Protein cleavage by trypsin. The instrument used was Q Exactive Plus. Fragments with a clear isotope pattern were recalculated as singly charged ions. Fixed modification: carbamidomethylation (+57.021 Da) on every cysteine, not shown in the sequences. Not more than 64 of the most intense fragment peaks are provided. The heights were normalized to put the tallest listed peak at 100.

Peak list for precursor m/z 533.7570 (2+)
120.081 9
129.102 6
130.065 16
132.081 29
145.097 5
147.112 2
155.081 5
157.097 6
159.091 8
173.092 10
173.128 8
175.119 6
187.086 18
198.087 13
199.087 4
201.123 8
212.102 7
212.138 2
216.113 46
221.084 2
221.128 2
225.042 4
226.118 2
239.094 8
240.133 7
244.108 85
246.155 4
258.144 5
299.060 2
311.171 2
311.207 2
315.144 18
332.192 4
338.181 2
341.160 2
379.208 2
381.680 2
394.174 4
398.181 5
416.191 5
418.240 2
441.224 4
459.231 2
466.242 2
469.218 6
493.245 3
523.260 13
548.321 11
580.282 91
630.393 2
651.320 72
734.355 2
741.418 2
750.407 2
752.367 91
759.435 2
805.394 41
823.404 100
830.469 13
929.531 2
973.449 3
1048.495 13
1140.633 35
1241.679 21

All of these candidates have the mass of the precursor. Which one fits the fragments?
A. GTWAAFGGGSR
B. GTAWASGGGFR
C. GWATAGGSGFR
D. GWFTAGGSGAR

C, which is GWATAGGSGFR. Matches among the b and y ions: 4 for A, 6 for B, 11 for C and 4 for D.

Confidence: 0.99
Annotation:
  823.404 y9
  580.282 y6
  752.367 y8
  244.108 b2
  651.320 y7
  216.113 a2
  805.394 y9-H2O
  315.144 b3
  523.260 y5
  173.092 int AT
  120.081 imm. F
  159.091 imm. W
  175.119 y1
  469.218 b5-H2O
  398.181 b4-H2O
  145.097 int AT-CO
  416.191 b4
  155.081 int AT-H2O
  734.355 y8-H2O
  466.242 y4
  379.208 y3